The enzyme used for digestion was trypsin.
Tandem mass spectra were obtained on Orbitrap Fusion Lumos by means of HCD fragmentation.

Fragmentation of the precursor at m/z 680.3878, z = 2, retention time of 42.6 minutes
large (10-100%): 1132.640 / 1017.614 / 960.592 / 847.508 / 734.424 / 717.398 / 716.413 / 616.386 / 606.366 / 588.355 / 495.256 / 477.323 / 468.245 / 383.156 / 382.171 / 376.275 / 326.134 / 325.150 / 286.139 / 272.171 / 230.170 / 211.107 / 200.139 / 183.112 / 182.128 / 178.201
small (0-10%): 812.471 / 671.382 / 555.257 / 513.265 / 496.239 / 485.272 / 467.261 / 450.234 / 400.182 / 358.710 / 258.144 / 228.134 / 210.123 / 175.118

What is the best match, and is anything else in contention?
QVDGLIQETK(tmt)
Conf.: 99%

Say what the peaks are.
200.139,a(2)
210.123,b(2)-H2O
211.107,b(2)-NH3
228.134,b(2)
230.170,whole tag
286.139,int. DGL
325.150,b(3)-H2O
326.134,b(3)-NH3
376.275,y(1)
382.171,b(4)-H2O
383.156,b(4)-NH3
400.182,b(4)
477.323,y(2)
485.272,a(5)
495.256,b(5)-H2O
496.239,b(5)-NH3
513.265,b(5)
588.355,y(3)-H2O
606.366,y(3)
671.382,precursor-H2O++
716.413,y(4)-H2O
717.398,y(4)-NH3
734.424,y(4)
847.508,y(5)
960.592,y(6)
1017.614,y(7)
1132.640,y(8)

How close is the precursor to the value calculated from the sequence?
Calculated m/z: 680.3877; error: +0.2 ppm.

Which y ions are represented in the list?
y1, y2, y3, y4, y5, y6, y7 and y8.

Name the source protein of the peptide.
WASH complex subunit 2 (Washc2, Q6PGL7), residues 63 to 72.

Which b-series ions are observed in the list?
b2, b4 and b5.